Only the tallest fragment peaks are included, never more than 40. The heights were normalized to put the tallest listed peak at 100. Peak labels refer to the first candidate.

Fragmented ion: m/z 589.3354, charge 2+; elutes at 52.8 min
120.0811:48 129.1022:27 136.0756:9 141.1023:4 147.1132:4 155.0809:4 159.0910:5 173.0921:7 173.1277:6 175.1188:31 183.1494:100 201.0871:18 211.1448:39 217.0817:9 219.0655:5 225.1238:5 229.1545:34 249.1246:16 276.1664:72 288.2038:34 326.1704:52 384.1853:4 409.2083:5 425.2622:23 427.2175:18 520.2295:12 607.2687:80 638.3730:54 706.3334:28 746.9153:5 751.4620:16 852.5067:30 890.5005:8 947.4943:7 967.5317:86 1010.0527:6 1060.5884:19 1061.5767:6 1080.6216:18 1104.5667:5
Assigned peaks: y1 +R at 175.1188, y2 +L at 288.2038, y3 +H at 425.2622, y5 +NV at 638.3730, y6 +I at 751.4620, y7 +T at 852.5067, y8 +D at 967.5317, y9 +L at 1080.6216, b2 +PL at 211.1448, b3 +D at 326.1704, b4 +T at 427.2175, b4-H2O at 409.2083, a2 at 183.1494, int(DT) at 217.0817
Rank 1: PLDTINVHLR
Confidence: very strong, 99%
Competing matches: nothing close
Modified residues: none | Theoretical neutral mass: 1176.6615 Da | Mass error: -4.5 ppm | Intensity explained: 54% | Taxon: Homo sapiens

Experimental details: In terms of species, the sample is from Homo sapiens. Fragmented by HCD.